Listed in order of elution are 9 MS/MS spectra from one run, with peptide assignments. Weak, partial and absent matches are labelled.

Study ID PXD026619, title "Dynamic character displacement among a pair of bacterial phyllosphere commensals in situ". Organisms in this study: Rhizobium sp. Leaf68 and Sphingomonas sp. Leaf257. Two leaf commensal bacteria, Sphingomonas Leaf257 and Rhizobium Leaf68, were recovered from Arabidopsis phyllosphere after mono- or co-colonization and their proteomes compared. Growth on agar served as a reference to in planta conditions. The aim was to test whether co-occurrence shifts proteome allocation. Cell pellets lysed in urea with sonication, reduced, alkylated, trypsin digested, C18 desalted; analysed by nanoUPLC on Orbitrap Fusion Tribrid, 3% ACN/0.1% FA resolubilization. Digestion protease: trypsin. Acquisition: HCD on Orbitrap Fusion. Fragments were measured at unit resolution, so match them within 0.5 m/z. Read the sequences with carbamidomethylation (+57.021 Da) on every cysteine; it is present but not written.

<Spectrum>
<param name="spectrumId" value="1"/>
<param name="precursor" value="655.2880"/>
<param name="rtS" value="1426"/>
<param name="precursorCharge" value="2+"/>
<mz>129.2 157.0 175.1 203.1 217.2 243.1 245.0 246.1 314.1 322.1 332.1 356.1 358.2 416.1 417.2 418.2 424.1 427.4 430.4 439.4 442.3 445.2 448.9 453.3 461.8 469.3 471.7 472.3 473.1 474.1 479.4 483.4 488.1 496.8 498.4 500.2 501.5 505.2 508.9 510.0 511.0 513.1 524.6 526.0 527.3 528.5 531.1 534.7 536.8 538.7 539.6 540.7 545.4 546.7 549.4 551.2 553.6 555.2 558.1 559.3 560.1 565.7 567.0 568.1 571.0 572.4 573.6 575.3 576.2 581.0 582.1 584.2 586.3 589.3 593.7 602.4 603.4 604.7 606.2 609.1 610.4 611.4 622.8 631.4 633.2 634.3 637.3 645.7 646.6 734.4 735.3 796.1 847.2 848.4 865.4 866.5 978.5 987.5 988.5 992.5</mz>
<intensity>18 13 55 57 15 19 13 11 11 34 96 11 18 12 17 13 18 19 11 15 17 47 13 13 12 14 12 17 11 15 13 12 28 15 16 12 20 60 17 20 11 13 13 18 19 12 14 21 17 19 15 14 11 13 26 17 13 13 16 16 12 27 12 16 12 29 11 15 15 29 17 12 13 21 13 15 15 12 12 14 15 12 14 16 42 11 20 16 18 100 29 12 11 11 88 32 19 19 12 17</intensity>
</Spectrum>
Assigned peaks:
418.2 → y3
505.2 → y4
633.2 → y5
734.4 → y6
865.4 → y7
978.5 → y8
203.1 → b2
332.1 → b3
445.2 → b4
314.1 → b3-H2O
417.2 → a4
175.1 → y1 or a2
634.3 → y5 M+1
735.3 → y6 M+1
866.5 → y7 M+1
Candidates, best first:
#1 SDELMTQSQDR, 99%
Modified residues: none
Molecular formula: C50H84N16O23S
Intensity explained: 34%
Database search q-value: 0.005
Residues whose order the peaks leave open: S1-D2, Q9-R11

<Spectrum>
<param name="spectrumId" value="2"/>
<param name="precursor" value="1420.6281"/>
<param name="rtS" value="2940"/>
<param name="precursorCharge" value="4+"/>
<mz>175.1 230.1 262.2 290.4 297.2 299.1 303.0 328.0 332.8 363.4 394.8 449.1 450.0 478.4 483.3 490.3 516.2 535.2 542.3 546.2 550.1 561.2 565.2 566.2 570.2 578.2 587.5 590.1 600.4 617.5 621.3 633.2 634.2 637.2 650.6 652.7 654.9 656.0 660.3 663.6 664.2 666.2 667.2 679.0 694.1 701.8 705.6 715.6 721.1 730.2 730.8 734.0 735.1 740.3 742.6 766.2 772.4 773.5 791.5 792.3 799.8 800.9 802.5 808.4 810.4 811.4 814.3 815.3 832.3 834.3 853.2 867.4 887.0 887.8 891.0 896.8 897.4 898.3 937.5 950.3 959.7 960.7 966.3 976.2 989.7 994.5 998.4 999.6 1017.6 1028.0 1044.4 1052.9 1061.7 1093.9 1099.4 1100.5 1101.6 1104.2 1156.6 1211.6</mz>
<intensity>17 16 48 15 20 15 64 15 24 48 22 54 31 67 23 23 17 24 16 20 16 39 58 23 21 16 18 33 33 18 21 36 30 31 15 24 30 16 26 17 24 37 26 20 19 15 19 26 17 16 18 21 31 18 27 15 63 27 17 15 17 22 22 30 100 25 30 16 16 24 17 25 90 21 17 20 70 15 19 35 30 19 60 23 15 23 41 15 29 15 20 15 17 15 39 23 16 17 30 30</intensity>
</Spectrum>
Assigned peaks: none made
Candidates, best first: not identified

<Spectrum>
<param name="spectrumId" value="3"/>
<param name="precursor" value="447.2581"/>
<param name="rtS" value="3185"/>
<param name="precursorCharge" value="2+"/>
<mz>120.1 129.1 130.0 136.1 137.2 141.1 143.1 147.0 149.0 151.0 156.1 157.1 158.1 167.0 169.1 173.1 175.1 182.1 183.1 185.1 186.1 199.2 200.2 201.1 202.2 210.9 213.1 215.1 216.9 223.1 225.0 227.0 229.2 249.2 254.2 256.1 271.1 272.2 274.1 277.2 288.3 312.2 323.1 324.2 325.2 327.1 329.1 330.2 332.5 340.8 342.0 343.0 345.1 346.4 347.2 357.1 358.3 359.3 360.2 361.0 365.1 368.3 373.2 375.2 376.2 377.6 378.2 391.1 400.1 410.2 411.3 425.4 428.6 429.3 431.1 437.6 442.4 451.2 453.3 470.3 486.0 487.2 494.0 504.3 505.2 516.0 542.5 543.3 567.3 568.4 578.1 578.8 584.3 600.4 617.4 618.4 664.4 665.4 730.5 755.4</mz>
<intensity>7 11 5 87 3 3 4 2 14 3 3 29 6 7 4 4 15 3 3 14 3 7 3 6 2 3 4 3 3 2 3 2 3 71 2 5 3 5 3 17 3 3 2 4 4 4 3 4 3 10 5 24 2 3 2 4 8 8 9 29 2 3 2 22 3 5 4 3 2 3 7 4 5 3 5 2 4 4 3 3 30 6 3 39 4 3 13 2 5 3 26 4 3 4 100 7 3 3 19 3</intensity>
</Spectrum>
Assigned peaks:
175.1 → y1
288.3 → y2
375.2 → y3
504.3 → y4
617.4 → y5
730.5 → y6
277.2 → b2
157.1 → y1-H2O
249.2 → a2
376.2 → y3 M+1
505.2 → y4 M+1
618.4 → y5 M+1
Candidates, best first:
#1 YLIESIR, 98%
Modified residues: none
Molecular formula: C41H68N10O12
Intensity explained: 37%
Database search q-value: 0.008
Residues whose order the peaks leave open: none

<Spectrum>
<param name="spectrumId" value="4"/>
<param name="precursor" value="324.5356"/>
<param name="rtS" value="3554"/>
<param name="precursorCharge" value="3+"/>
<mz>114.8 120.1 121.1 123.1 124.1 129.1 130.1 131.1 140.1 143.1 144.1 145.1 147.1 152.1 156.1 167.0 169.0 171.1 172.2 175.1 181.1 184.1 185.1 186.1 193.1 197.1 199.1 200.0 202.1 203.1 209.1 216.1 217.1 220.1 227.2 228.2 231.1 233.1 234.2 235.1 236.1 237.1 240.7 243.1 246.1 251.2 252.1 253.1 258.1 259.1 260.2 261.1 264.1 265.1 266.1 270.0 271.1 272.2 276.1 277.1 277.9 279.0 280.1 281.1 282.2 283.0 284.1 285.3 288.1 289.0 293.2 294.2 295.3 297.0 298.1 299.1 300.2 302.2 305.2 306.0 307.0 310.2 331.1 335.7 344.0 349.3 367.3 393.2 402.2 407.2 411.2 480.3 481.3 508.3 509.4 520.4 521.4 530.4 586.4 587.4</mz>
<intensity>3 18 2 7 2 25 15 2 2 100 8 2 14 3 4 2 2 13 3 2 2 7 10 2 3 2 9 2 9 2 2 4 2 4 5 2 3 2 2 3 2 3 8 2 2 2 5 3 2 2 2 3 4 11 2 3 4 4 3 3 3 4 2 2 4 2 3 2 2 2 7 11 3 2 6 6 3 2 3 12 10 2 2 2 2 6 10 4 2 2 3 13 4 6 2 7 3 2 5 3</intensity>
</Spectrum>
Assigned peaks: none made
Candidates, best first: no reliable match

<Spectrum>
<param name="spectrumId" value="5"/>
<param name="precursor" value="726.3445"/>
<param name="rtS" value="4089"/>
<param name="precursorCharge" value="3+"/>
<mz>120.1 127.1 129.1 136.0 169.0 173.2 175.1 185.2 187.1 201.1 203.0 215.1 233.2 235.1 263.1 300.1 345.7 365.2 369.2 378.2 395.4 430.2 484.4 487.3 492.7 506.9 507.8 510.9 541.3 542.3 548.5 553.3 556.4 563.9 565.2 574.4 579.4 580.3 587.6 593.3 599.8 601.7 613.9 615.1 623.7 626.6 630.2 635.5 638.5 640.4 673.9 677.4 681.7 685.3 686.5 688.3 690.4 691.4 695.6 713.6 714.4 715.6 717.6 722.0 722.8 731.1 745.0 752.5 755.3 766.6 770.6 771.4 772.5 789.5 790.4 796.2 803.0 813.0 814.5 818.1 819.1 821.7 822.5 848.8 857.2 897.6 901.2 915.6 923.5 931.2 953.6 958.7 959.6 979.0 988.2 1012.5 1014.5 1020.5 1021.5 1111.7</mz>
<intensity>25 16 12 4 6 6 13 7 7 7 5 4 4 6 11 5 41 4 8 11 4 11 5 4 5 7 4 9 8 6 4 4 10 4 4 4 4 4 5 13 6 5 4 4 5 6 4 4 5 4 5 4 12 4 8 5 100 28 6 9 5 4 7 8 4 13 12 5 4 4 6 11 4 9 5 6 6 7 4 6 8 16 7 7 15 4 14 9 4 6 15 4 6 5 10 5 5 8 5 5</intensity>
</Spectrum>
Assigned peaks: none made
Candidates, best first: no confident match

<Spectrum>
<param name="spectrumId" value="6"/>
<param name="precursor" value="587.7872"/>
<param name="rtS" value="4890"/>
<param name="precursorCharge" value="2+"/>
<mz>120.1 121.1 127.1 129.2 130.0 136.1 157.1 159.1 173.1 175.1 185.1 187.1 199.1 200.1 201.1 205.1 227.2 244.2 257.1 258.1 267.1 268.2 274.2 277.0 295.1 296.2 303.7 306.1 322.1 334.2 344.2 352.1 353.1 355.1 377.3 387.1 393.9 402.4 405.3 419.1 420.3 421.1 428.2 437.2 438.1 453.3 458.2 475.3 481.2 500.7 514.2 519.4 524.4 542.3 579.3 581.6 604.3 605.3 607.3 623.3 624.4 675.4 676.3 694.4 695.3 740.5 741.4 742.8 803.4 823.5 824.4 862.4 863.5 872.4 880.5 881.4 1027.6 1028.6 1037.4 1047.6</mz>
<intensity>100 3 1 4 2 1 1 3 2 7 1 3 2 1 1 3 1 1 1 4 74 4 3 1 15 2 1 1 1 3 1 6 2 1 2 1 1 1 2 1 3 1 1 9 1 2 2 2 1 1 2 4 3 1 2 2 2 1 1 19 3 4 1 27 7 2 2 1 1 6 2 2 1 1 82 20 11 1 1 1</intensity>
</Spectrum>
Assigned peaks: none made
Candidates, best first: no confident match

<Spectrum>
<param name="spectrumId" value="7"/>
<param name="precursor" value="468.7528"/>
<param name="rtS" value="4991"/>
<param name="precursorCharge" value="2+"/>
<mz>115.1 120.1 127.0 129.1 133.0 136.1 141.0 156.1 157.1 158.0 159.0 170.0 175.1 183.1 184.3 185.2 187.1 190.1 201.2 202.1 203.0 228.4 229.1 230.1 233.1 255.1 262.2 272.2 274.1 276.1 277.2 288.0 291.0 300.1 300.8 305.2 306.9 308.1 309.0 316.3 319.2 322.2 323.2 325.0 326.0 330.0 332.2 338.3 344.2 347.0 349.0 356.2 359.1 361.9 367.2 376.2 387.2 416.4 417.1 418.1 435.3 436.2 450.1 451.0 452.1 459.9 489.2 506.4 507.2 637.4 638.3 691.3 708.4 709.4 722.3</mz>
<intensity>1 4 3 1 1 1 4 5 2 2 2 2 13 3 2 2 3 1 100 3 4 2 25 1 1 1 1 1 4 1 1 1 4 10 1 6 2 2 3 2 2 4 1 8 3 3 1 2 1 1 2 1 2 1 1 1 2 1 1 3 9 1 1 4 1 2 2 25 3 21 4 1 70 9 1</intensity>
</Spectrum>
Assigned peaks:
175.1 → y1
322.2 → y2
435.3 → y3
506.4 → y4
637.4 → y5
708.4 → y6
229.1 → b2
300.1 → b3
158.0 → y1-NH3
305.2 → y2-NH3
489.2 → y4-NH3
201.2 → a2
120.1 → imm(F)
436.2 → y3 M+1
507.2 → y4 M+1
638.3 → y5 M+1
709.4 → y6 M+1
Candidates, best first:
#1 DIAMALFR, 98%
Modified residues: none
Molecular formula: C42H69N11O11S
Intensity explained: 73%
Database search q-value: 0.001
Residues whose order the peaks leave open: D1-I2

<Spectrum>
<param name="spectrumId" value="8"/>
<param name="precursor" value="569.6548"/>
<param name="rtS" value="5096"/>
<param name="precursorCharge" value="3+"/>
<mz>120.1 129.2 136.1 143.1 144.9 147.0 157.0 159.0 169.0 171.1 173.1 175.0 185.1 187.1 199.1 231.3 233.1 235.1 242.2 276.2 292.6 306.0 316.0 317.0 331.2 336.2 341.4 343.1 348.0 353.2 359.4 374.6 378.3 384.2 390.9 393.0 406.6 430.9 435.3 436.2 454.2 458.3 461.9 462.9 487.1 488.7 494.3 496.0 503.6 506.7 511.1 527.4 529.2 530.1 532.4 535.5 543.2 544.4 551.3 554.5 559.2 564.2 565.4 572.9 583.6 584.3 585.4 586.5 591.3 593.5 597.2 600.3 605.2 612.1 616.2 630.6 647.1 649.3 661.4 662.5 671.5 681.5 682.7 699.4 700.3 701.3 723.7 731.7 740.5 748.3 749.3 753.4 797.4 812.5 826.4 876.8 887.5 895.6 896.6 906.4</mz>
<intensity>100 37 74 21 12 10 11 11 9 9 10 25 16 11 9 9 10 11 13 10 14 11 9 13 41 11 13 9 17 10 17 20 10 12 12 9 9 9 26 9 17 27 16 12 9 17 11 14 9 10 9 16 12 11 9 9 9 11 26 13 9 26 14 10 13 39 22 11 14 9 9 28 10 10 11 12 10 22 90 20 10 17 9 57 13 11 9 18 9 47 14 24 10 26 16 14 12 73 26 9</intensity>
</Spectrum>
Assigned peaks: none made
Candidates, best first: none found

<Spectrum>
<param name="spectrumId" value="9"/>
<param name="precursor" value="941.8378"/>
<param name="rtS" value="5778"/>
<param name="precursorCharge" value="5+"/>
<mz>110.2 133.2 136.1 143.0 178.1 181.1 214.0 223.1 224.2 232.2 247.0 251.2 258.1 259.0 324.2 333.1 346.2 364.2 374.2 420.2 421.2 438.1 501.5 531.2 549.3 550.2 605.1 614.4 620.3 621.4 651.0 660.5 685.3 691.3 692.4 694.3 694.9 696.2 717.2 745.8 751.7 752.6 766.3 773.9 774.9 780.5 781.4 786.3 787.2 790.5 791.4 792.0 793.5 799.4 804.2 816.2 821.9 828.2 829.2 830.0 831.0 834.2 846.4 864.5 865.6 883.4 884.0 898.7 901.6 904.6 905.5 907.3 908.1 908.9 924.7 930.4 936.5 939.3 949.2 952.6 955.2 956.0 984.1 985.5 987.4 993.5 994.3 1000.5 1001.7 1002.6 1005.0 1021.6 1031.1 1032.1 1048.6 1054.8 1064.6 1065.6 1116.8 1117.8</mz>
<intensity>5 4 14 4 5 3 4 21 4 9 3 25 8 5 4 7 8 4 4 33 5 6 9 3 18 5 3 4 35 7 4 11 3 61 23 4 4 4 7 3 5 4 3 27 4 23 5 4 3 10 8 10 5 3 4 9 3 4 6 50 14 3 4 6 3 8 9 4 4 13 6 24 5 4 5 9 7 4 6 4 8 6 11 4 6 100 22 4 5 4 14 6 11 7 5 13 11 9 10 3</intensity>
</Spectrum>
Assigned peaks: none made
Candidates, best first: no peptide assigned